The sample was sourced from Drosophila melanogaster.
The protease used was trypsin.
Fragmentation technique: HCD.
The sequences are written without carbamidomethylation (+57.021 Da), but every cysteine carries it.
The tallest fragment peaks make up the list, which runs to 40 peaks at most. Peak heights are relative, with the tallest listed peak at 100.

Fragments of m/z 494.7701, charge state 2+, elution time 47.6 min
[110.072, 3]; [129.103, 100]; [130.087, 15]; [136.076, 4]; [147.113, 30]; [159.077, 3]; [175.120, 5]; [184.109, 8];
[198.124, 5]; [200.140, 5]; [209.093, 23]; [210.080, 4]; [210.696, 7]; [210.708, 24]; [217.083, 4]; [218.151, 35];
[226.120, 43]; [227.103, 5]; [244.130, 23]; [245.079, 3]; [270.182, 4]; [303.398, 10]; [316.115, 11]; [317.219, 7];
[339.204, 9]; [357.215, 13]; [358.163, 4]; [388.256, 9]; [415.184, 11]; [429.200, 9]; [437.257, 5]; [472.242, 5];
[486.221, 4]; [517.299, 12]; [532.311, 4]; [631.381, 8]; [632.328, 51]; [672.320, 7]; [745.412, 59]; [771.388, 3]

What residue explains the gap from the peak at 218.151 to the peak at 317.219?
The difference is 99.068, which corresponds to valine (V), residue mass 99.068.

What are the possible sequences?
  DKIDEAVAK | 99%

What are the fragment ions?
ion	m/z
y1-H2O	129.10
y7	745.41
y6	632.33
b2-H2O	226.12
y2	218.15
y1	147.11
b2	244.13
y1-NH3	130.09
b3	357.22
y5	517.30
int. DEA	316.12
int. DEAV	415.18
int. IDEA	429.20
y4	388.26
b3-H2O	339.20
y3	317.22
b6	672.32
y2-H2O	200.14
y8++	437.26
b4	472.24
b2-NH3	227.10
int. IDE	358.16
int. DE-CO	217.08
b7	771.39
int. DE	245.08